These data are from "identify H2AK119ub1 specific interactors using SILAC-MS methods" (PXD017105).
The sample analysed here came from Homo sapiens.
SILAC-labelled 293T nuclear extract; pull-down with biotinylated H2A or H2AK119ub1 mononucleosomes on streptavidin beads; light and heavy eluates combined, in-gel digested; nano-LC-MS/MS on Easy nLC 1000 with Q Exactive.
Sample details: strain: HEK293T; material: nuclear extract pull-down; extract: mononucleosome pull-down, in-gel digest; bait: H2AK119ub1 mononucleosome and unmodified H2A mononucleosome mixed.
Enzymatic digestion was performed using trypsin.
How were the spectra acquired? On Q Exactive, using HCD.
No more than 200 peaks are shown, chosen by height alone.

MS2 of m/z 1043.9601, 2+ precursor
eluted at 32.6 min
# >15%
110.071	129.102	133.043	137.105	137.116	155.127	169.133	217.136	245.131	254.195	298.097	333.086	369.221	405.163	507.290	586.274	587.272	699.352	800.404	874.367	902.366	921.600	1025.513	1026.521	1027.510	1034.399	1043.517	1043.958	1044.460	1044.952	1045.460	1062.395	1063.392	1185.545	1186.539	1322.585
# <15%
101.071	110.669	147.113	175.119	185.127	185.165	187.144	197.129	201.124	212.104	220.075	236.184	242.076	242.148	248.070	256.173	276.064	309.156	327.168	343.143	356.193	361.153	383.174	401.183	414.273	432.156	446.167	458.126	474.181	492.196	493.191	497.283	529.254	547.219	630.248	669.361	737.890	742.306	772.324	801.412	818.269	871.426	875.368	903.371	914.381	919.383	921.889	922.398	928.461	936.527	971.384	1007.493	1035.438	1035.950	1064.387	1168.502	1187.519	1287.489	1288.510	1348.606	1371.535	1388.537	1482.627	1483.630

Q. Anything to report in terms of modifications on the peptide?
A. Yes. Present: carbamidomethylation on C3, carbamidomethylation on C6, carbamidomethylation on C8, carbamidomethylation on C15 and a heavy SILAC label on K18.

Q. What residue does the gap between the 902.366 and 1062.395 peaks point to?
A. Measured gap 160.029 versus residue mass 160.031: a match to cysteine (C) with carbamidomethylation.

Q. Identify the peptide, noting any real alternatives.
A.
* LMC[Carbamidomethyl]SLC[Carbamidomethyl]HC[Carbamidomethyl]PGATIGC[Carbamidomethyl]DVK[Label:13C(6)15N(2)] [99%]

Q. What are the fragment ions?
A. imm H = 110.071, imm C(cam) = 133.043, y1-18 = 137.116, y1 = 155.127, int SL = 201.124, a2 = 217.136, int C[Carbamidomethyl]S-28 = 220.075, y2-18 = 236.184, b2 = 245.131, int C[Carbamidomethyl]S = 248.070, y2 = 254.195, int C[Carbamidomethyl]D = 276.064, int C[Carbamidomethyl]H = 298.097, int GC[Carbamidomethyl]D = 333.086, int C[Carbamidomethyl]SL-18 = 343.143, int C[Carbamidomethyl]SL = 361.153, y3 = 369.221, b3 = 405.163, int GC[Carbamidomethyl]DV = 432.156, int IGC[Carbamidomethyl]D = 446.167, int C[Carbamidomethyl]HC[Carbamidomethyl] = 458.126, b4-18 = 474.181, b4 = 492.196, y4 = 529.254, y5 = 586.274, y5 isotope = 587.272, y6 = 699.352, b13-18(2+) = 742.306, y7 = 800.404, y7 isotope = 801.412, y8 = 871.426, a7 = 874.367, a7 isotope = 875.368, b7 = 902.366, b7 isotope = 903.371, y16(2+) = 921.889, y16(2+) isotope = 922.398, y9 = 928.461, y10-18 = 1007.493, y10 = 1025.513, y10 isotope = 1026.521, a8 = 1034.399, prec-17(2+) = 1035.438, prec(2+) = 1043.958, prec(2+) isotope = 1044.460, b8 = 1062.395, b8 isotope = 1063.392, b8 2nd isotope = 1064.387, y11-17 = 1168.502, y11 = 1185.545, y11 isotope = 1186.539, b11 = 1287.489, y12 = 1322.585, b12 = 1388.537, y13 = 1482.627, y13 isotope = 1483.630

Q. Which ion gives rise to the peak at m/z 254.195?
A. m/z 254.195 represents y2, namely the last 2 residues (VK), charge 1+.

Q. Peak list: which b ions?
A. b2, b3, b4, b7, b8, b11 and b12.

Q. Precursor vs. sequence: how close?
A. Computed m/z 1043.9582, giving +1.9 ppm error.

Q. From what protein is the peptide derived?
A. PHD finger protein 6 (PHF6, Q8IWS0), residues 80 to 97.